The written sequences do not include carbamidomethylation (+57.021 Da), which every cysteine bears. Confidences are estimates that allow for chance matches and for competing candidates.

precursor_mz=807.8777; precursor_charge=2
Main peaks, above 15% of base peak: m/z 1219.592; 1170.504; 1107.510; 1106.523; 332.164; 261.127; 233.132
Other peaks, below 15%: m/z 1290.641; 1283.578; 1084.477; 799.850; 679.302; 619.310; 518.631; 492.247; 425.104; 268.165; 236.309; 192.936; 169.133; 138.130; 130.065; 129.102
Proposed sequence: M[+15.9949]LALSGQNIDDFM[+15.9949]K (tentative)
Annotation: 261.127: b2, 332.164: b3, 233.132: a2, 1170.504: y10, 1219.592: y11-CH4SO, 268.165: b3-CH4SO, 129.102: y1-H2O, 492.247: y4-CH4SO, 1283.578: y11

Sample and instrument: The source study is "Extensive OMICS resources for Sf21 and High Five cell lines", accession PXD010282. Organisms in this study: Spodoptera frugiperda and Trichoplusia ni. Sample details: strain: High Five; material: cells; extract: tryptic peptides, high pH reversed-phase prefractionated; method: MaxQuant Andromeda peak list, HCD FTMS. Proteins were digested with trypsin. Note that fragments of known charge are reported as if singly charged.